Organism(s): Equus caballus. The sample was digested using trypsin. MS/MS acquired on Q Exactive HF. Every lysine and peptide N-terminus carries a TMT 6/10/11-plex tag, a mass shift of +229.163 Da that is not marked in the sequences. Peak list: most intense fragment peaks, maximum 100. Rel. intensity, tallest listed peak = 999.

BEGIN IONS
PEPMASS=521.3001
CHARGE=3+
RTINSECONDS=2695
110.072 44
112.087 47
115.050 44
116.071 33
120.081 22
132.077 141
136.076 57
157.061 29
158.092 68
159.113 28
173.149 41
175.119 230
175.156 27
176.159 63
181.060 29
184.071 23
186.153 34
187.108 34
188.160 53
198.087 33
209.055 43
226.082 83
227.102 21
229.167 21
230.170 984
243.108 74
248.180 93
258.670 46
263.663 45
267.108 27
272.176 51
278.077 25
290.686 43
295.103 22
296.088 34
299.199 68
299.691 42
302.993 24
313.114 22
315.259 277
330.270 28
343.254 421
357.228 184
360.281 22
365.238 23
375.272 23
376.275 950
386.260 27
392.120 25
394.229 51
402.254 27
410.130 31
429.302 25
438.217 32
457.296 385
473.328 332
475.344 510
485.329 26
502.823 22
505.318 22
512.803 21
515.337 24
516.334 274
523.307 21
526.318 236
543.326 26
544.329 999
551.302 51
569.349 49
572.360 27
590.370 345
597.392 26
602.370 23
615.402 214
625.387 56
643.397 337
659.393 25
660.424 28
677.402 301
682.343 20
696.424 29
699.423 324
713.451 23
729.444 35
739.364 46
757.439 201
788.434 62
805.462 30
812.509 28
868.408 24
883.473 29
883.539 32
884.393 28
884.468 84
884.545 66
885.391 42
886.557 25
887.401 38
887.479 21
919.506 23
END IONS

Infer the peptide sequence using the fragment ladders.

The precursor has m/z 521.3001 and charge 3+, which gives a neutral mass of 1560.878 Da.

From the C-terminus, the y series, with water plus one proton (19.018) as its origin:
y1 376.275: +357.257 = K(+229.16)
y2 475.344: +99.069 = V
y3 590.370: +115.026 = D
y4 677.402: +87.032 = S
y5 805.462: +128.060 = Q
y6 919.506: +114.044 = N
MH+ exceeds the last y ion by 642.38, corresponding to a gap of unknown composition

b series, reading in from the N-terminus, initial value a proton (1.007):
b1 343.254: +342.247 = L/I with the terminal +229.16
b2 457.296: +114.042 = N
b3 544.329: +87.033 = S
b4 643.397: +99.068 = V
b5 757.439: +114.042 = N

The peptide in the match is INSVNQSDVK, at 1560.888 Da by calculation. The mass differences alone cannot distinguish L from I.

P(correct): 99%
Fragment assignments: 159.113 [int. SV-CO], 187.108 [int. SV], 230.170 [tag ion], 243.108 [int. NQ], 315.259 [a1], 343.254 [b1], 376.275 [y1], 394.229 [y5-H2O++], 429.302 [a2], 457.296 [b2], 475.344 [y2], 516.334 [a3], 526.318 [b3-H2O], 544.329 [b3], 572.360 [y3-H2O], 590.370 [y3], 615.402 [a4], 625.387 [b4-H2O], 643.397 [b4], 659.393 [y4-H2O], 677.402 [y4], 729.444 [a5], 757.439 [b5], 788.434 [y5-NH3], 805.462 [y5], 919.506 [y6]